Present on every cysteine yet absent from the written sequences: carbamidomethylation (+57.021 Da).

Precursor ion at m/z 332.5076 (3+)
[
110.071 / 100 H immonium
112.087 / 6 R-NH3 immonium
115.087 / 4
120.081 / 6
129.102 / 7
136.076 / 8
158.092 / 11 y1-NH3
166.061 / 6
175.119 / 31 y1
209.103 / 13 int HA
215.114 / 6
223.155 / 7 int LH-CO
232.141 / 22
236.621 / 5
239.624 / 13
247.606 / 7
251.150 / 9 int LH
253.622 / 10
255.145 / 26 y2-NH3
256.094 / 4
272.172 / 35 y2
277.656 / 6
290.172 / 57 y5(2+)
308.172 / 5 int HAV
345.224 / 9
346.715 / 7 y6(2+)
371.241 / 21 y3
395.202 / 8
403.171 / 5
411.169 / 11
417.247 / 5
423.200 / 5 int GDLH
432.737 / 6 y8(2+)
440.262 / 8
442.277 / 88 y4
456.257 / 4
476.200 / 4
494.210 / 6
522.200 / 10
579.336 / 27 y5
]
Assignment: MGDLHAVPR - very strong, 99%
Mods: none | Monoisotopic mass: 994.5018 Da | Precursor error: -0.9 ppm | Explained intensity: 72% | Cleavages seen: 7 of 8 | From protein: Dihydropyrimidinase like 3 (DPYSL3, A0A5F9DCV7) | Protein positions: 602-610 | Observed mass: 994.501 Da

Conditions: Sample origin: Oryctolagus cuniculus. The sample: material: brain-derived extracellular vesicles. Proteins were digested with trypsin. The mass spectrometer used for acquisition was Orbitrap Exploris 240.